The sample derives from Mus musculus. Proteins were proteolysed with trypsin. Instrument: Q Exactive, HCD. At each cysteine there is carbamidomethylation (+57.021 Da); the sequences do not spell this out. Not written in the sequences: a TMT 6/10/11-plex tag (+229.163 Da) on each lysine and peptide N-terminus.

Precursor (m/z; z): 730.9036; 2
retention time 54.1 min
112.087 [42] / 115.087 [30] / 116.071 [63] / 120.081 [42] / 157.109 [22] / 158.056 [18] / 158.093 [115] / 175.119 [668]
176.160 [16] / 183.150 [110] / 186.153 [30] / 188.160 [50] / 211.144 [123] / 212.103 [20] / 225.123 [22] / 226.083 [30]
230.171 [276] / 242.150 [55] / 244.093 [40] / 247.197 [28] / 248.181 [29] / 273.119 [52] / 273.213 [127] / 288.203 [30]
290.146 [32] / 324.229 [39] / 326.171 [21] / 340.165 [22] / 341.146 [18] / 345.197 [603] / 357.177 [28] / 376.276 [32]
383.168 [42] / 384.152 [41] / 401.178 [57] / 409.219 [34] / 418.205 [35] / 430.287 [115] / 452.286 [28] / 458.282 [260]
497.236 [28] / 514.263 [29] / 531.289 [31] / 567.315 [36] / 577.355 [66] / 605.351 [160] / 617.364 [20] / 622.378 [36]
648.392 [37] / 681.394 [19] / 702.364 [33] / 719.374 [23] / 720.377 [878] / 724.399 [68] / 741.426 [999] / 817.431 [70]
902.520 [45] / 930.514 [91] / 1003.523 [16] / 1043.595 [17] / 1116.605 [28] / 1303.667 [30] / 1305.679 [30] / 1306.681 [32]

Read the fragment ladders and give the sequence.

Precursor: m/z 730.9036; charge: 2+; neutral mass: 1459.793 Da.

Take water plus a proton (19.018) as the start and read the y series from the C-terminus:
y1 175.119: +156.101 = R
y2 290.146: +115.027 = D
y3 418.205: +128.059 = Q
y4 531.289: +113.084 = L/I
y6 741.426: +210.137 = a gap that fits L/I + P (order open)
y8 1003.523: +262.097 = a gap that fits D + F, or M + M (order open)
y9 1116.605: +113.082 = L/I
MH+ - last y ion: 344.19 = D with the terminal +229.16

For the b series, read from the N-terminus and start from a proton (1.007):
b1 345.197: +344.190 = D with the terminal +229.16
b2 458.282: +113.085 = L/I
b3 605.351: +147.069 = F
b4 720.377: +115.026 = D
b5 817.431: +97.054 = P
b6 930.514: +113.083 = L/I
b7 1043.595: +113.081 = L/I
Remaining mass between the last b ion and MH+ - H2O: 399.19 = a stretch of undetermined residues

DLFDPIIQDR, calculated mass 1459.787 Da, is the peptide that was matched. Telling L from I takes more than these masses.

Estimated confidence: almost certain
Fragment annotation: 112.087: imm. R-NH3, 120.081: imm. F, 157.109: y1-H2O, 158.093: y1-NH3, 175.119: y1, 183.150: int(PI-CO), 211.144: int(PI), 230.171: intact tag, 242.150: int(IQ), 244.093: int(QD), 273.119: y2-NH3, 290.146: y2, 324.229: int(PII), 326.171: int(DPI), 345.197: b1, 357.177: int(IQD), 401.178: y3-NH3, 418.205: y3, 430.287: a2, 452.286: int(PIIQ), 458.282: b2, 514.263: y4-NH3, 531.289: y4, 567.315: int(PIIQD), 577.355: a3, 605.351: b3, 702.364: b4-H2O, 720.377: b4, 724.399: y6-NH3, 741.426: y6, 817.431: b5, 902.520: a6, 930.514: b6, 1003.523: y8, 1043.595: b7, 1116.605: y9